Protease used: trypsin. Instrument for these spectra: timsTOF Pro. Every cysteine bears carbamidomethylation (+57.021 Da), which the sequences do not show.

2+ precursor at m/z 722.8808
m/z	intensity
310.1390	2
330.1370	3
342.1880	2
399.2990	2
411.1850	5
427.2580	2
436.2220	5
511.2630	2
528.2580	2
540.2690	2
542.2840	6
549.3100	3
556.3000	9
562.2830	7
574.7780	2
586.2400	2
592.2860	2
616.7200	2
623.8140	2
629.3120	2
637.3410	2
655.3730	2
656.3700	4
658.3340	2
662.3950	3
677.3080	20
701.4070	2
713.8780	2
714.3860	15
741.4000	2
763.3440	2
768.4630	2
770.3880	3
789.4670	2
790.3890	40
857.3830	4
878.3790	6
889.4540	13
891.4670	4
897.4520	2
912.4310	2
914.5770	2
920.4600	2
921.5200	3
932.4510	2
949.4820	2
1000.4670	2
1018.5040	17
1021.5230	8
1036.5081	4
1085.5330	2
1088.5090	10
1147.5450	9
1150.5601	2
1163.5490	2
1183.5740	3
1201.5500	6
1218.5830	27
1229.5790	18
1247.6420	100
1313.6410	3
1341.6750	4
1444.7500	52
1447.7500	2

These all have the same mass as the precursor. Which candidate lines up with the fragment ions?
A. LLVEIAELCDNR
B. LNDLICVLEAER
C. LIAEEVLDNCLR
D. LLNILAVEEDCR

Option C: LIAEEVLDNCLR. Series b and y, matched ions: 3 for A, 0 for B, 11 for C and 2 for D.

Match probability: 99%
Assignments: 562.2830 [y4], 677.3080 [y5 +D], 790.3890 [y6 +L], 889.4540 [y7 +V], 1018.5040 [y8 +E], 1147.5450 [y9 +E], 1218.5830 [y10 +A], 427.2580 [b4], 556.3000 [b5 +E], 655.3730 [b6 +V], 768.4630 [b7 +L], 1201.5500 [y10-17], 713.8780 [p-18^2], 1444.7500 [p]